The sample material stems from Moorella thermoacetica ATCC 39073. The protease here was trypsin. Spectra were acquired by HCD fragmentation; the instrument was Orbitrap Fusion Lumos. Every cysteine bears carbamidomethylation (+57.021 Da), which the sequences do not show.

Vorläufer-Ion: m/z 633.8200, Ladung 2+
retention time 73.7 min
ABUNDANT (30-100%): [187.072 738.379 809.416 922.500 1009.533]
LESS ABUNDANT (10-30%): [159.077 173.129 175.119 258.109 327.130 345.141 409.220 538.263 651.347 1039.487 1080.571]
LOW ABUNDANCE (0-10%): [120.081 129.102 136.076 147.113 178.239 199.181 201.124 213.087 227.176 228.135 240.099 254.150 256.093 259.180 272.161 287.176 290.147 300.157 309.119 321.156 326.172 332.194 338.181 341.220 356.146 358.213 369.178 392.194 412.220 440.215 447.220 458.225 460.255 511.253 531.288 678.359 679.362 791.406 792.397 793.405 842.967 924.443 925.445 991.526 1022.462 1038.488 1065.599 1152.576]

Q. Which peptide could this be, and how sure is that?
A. DAASLASLEAYR
Confidence: almost certain

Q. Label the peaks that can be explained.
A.
| m/z | ion |
|---|---|
| 136.076 | immonium Y |
| 159.077 | a2 |
| 173.129 | internal SL-CO |
| 175.119 | y1 |
| 187.072 | b2 |
| 201.124 | internal SL |
| 240.099 | b3-H2O |
| 254.150 | internal ASL-H2O |
| 258.109 | b3 |
| 272.161 | internal ASL |
| 321.156 | y2-NH3 |
| 327.130 | b4-H2O |
| 338.181 | y2 |
| 345.141 | b4 |
| 392.194 | y3-NH3 |
| 409.220 | y3 |
| 440.215 | b5-H2O |
| 458.225 | b5 |
| 511.253 | b6-H2O |
| 538.263 | y4 |
| 651.347 | y5 |
| 738.379 | y6 |
| 791.406 | y7-H2O |
| 792.397 | y7-NH3 |
| 809.416 | y7 |
| 922.500 | y8 |
| 991.526 | y9-H2O |
| 1009.533 | y9 |
| 1080.571 | y10 |
Apparently also in the isolation window: ILNMNFAAVDR (2+), giving b2 227.176, y2 290.147, b3 341.220, y4 460.255, y5 531.288, y6 678.359